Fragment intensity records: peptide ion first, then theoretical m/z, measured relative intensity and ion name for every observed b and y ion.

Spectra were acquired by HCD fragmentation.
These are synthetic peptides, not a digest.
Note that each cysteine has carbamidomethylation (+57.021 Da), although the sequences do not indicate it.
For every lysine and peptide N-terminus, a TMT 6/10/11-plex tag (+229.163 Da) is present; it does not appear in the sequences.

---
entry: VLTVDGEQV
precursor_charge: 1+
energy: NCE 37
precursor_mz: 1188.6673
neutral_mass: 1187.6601
mass_to_charge: [246.145, 329.239, 442.323, 543.370, 642.439, 757.466, 814.487, 943.530, 1071.588]
rel: [2, 100, 78, 73, 15, 49, 10, 16, 4]
label: ["y2", "b1", "b2", "b3", "b4", "b5", "b6", "b7", "b8"]

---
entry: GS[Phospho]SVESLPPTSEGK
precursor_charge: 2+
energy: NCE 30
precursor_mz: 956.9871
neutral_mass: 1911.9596
mass_to_charge: [287.192, 376.276, 433.297, 454.190, 472.766, 541.222, 562.340, 640.290, 649.372, 750.419, 769.333, 847.472, 856.365, 944.525, 969.449, 1057.609, 1144.641, 1273.684, 1459.784]
rel: [6, 43, 20, 8, 2, 2, 6, 6, 8, 3, 11, 12, 1, 100, 7, 7, 7, 4, 1]
label: ["b1", "y1", "y2", "b2", "y7++", "b3", "y3", "b4", "y4", "y5", "b5", "y6", "b6", "y7", "b7", "y8", "y9", "y10", "y12"]

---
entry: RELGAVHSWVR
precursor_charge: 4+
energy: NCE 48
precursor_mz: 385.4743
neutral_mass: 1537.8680
mass_to_charge: [175.119, 193.639, 258.161, 274.187, 314.703, 342.682, 343.213, 378.732, 386.271, 428.266, 460.267, 515.314, 547.299, 628.398, 684.358, 685.419, 756.457]
rel: [100, 21, 58, 41, 13, 1, 77, 35, 16, 4, 21, 6, 33, 4, 4, 32, 17]
label: ["y1", "b1++", "b2++", "y2", "b3++", "y5++", "b4++", "b5++", "b1", "b6++", "y3", "b2", "y4", "b3", "y5", "b4", "b5"]

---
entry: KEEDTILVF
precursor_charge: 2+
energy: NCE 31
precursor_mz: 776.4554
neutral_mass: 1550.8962
mass_to_charge: [166.086, 265.155, 480.774, 531.298, 587.840, 644.382, 693.916, 960.540, 1061.588, 1174.672, 1287.756]
rel: [2, 4, 19, 25, 61, 100, 32, 3, 5, 7, 7]
label: ["y1", "y2", "b4++", "b5++", "b6++", "b7++", "b8++", "b4", "b5", "b6", "b7"]

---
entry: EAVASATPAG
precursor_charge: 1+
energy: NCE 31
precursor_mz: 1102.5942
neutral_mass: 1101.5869
mass_to_charge: [244.129, 345.177, 359.213, 430.250, 529.318, 600.355, 687.387, 758.425, 859.472, 956.525, 1027.562]
rel: [11, 4, 17, 35, 59, 51, 47, 62, 100, 1, 9]
label: ["y3", "y4", "b1", "b2", "b3", "b4", "b5", "b6", "b7", "b8", "b9"]